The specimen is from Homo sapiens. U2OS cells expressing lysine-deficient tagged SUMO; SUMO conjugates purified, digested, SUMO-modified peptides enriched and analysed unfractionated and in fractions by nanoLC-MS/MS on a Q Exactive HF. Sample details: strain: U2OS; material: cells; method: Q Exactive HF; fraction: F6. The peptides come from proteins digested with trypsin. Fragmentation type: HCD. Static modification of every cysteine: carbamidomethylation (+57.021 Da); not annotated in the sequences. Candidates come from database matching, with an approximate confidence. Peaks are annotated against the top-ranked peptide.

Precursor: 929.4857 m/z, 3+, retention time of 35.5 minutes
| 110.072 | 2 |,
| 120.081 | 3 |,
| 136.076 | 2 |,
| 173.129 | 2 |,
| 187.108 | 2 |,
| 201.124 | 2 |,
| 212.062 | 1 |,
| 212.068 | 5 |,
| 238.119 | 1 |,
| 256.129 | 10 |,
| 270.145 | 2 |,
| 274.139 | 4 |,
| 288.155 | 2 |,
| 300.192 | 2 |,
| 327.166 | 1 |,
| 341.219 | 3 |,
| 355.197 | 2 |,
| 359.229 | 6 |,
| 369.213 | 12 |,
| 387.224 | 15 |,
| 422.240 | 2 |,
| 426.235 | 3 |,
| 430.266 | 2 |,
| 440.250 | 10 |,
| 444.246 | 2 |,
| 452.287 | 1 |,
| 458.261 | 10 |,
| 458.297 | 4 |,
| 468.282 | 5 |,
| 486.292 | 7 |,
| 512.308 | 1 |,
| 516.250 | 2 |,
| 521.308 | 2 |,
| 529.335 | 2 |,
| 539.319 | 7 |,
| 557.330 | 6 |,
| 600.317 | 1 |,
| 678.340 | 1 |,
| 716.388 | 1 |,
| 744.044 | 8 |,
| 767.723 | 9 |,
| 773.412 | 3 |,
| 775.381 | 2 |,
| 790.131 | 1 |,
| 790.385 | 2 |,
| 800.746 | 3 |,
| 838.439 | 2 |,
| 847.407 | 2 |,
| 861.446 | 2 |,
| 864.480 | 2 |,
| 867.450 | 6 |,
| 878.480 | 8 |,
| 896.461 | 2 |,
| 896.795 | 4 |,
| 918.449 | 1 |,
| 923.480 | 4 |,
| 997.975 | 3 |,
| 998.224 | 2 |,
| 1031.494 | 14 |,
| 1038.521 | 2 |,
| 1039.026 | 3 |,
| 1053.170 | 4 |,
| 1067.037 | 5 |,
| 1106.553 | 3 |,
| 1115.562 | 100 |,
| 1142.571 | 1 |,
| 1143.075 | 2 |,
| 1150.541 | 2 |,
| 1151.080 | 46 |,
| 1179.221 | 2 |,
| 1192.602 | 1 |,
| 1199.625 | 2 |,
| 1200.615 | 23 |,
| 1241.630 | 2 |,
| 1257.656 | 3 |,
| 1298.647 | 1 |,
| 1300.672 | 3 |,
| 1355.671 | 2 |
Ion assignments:
  110.072 imm. H
  173.129 internal-SI-CO
  187.108 b2
  201.124 internal-SI
  256.129 b3-H2O
  270.145 internal-SSI-H2O
  274.139 b3
  288.155 internal-SSI
  300.192 internal-SIV
  355.197 internal-LPSG
  359.229 a4
  369.213 b4-H2O
  387.224 b4
  458.297 a5
  468.282 b5-H2O
  486.292 b5
  516.250 y10^2
  529.335 a6
  539.319 b6-H2O
  557.330 b6
  678.340 y14^2
  716.388 b15^2
  773.412 b17^2
  775.381 y16^2
  790.385 y7
  838.439 y26^3
  847.407 y8
  867.450 y27^3
  878.480 b19^2
  896.461 y28^3
  896.795 y28^3 iso1
  923.480 precursor-H2O^3
  1031.494 y10
  1038.521 y21^2
  1039.026 y21^2 iso1
  1067.037 y22^2
  1106.553 y23-H2O^2
  1115.562 y23^2
  1142.571 y24-NH3^2
  1143.075 y24-NH3^2 iso1
  1151.080 y24^2
  1200.615 y25^2
  1241.630 y12
  1298.647 y13
  1300.672 y27^2
  1355.671 y14
Possible identities:
#1 VSSIVAPGGALREGHGGPLPSGPSLTGCR: very high, 99%
PTMs: only the fixed ones | Chemical formula: C118H196N38O38S | Mass error: +2.1 ppm | Protein: E3 SUMO-protein ligase PIAS3 (PIAS3, Q9Y6X2) | Residues: 593-621 | Order not fixed by the main ion series: G9-E13, G14-H15, P18-L19, P20-S21, P23-R29